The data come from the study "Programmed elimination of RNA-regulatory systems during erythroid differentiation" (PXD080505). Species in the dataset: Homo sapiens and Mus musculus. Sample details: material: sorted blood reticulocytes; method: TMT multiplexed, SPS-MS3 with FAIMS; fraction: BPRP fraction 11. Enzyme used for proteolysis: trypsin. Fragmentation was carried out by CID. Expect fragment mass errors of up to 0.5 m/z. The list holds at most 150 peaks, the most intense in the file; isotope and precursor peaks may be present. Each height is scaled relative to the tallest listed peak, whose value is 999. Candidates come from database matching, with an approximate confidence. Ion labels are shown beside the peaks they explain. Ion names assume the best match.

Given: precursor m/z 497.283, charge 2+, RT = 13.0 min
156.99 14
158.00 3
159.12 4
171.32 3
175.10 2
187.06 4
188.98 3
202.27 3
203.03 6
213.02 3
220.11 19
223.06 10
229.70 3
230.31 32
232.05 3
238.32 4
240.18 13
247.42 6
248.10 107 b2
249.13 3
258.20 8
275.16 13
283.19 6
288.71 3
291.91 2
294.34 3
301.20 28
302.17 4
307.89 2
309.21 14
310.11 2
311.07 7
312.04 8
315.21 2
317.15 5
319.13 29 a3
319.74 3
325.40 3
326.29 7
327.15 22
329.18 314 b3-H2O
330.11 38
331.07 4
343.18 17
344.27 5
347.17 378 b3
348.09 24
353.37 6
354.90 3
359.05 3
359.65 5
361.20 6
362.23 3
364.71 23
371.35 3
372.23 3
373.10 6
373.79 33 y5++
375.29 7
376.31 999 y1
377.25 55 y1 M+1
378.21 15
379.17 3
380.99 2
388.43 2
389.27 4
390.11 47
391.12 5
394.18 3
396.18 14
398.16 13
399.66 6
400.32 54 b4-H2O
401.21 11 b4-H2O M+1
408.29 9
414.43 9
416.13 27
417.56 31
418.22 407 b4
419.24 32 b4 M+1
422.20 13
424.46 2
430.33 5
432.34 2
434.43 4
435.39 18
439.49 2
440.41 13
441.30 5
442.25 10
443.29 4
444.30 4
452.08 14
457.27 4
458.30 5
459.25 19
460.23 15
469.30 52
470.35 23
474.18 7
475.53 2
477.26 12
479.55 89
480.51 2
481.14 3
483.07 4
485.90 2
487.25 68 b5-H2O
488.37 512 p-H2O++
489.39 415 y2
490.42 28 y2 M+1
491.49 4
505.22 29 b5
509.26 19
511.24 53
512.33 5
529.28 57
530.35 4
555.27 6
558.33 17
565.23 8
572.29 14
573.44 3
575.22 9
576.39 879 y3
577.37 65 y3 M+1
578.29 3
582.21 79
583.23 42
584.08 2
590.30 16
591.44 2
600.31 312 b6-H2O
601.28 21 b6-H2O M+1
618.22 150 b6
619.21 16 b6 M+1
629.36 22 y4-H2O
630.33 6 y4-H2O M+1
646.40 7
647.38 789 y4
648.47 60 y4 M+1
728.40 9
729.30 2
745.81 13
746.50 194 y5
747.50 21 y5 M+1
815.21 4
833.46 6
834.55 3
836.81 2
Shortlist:
  C[Carbamidomethyl]SVASIK[TMT6plex] (0.99)
PTMs: carbamidomethylation on C1 and a TMT 6/10/11-plex tag on K7; Molecular formula: C39[13C]4H77N10[15N]O13S; Theoretical neutral mass: 992.5528 Da; Bonds covered: 5 of 6; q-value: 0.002; Neutral mass: 992.551 Da